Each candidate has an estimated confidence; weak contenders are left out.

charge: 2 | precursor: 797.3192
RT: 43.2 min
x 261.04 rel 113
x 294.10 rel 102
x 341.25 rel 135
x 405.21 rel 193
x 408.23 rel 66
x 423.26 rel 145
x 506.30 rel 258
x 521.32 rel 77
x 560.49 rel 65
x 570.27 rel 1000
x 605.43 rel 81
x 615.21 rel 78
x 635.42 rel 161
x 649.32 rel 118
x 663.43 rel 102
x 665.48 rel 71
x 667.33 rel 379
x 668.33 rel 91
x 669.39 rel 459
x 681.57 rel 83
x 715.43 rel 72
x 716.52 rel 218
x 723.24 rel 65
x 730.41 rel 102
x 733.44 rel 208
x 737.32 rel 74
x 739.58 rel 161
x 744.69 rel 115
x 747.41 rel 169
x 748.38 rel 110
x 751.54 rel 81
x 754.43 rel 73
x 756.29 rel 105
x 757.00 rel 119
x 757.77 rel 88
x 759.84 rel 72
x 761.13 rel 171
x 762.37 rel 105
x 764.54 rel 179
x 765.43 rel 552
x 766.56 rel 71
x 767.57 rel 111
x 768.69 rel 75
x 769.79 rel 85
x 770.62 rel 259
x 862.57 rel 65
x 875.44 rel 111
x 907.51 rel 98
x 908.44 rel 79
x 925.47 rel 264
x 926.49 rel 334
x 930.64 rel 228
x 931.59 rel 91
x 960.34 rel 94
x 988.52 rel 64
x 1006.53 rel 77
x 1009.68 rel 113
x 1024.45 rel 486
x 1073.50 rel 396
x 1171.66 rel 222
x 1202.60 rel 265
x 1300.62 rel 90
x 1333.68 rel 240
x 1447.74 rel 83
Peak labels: 294.10 [y2], 423.26 [y3], 570.27 [y4], 669.39 [y5], 926.49 [y7], 1073.50 [y8], 1202.60 [y9], 1333.68 [y10], 667.33 [y10^2], 261.04 [b2], 521.32 [b4], 925.47 [b7], 1024.45 [b8], 1171.66 [b9], 1300.62 [b10], 405.21 [y3-H2O], 1006.53 [b8-H2O]
Call: MEMEM(+15.99)EQVFEM(+15.99)K
P(correct): 0.99
Other candidates: none in contention
Monoisotopic mass: 1592.6231 Da
Precursor error: +0.5 ppm
Cleavages seen: 8 of 11
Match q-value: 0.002
Measured neutral mass: 1592.624 Da
Order taken from the database: M1-E2, E6-Q7, M11-K12

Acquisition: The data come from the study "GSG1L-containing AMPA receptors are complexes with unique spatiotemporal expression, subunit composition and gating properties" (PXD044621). The origin of the sample is Rattus norvegicus. Proteolysis: trypsin. Instrument: LTQ Orbitrap Elite. Fragments were measured at unit resolution, so match them within 0.5 m/z.